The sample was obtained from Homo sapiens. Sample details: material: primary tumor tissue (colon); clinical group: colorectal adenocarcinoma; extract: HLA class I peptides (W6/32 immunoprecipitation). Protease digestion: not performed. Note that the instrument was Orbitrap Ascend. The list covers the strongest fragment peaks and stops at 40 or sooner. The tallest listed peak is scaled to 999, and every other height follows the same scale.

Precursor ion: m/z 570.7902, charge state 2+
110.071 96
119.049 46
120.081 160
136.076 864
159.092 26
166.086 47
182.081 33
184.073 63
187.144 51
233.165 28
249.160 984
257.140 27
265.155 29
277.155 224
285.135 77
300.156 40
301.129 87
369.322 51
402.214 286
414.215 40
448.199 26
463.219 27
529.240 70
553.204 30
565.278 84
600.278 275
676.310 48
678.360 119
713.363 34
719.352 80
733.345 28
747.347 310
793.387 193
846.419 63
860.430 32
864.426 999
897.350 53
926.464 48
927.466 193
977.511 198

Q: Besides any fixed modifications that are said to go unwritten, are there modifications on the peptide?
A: None to report.

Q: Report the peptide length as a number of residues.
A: The peptide is 9 residues long.

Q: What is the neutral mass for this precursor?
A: Computed: 1139.566 Da. Method: (m/z − 1.00728) × 2.

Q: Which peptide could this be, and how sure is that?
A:
1. YLADLYHFV, probability 0.99

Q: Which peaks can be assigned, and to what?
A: 864.43: y7+ | 249.16: a2+ | 136.08: imm. Y | 402.21: y3+ | 277.16: b2+ | 977.51: y8+ | 793.39: y6+ | 120.08: imm. F | 678.36: y5+ | 110.07: imm. H | 301.13: int(YH) | 565.28: y4+ | 285.14: int(HF) | 529.24: int(DLYH) | 846.42: y7-H2O+ | 414.22: int(LYH) | 300.16: int(LAD) | 265.16: y2+ | 463.22: b4+ | 257.14: int(HF-CO) | 448.20: int(YHF)

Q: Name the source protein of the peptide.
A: Bargin (BARGIN, Q6ZT62), residues 217 to 225 (shared; other genes: 1).

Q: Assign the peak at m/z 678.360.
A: m/z 678.360 is due to y5+, that is, the last 5 residues (LYHFV), charge 1+.

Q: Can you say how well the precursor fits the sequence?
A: The calculated m/z equals 570.7898; accordingly, the error equals +0.6 ppm.